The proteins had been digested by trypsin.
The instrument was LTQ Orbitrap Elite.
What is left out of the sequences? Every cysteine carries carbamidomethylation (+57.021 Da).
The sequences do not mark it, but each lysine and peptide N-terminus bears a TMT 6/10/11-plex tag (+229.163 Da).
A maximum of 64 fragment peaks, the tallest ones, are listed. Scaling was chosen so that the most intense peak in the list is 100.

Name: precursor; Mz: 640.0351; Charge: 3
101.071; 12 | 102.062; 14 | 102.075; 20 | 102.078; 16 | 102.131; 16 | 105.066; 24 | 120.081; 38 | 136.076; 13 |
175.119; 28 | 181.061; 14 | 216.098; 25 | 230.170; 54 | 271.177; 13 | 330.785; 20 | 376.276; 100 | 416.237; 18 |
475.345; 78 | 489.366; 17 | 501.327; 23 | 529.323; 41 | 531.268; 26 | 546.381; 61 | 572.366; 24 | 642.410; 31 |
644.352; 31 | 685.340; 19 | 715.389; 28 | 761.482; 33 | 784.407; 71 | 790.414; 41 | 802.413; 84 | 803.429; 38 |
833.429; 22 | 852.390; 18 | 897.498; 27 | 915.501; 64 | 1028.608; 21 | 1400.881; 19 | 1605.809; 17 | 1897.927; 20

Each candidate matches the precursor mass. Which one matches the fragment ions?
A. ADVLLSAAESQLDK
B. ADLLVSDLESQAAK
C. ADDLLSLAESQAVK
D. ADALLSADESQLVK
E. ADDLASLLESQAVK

E
Series b and y, matched ions: 2 for A, 4 for B, 7 for C, 3 for D and 10 for E.

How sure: 99%
Fragment matches:
mz,ion
376.276,y1
475.345,y2
546.381,y3
761.482,y5
416.237,b2
531.268,b3
644.352,b4
715.389,b5
802.413,b6
915.501,b7
784.407,b6-H2O
897.498,b7-H2O
216.098,SQ internal
101.071,imm. Q
230.170,intact tag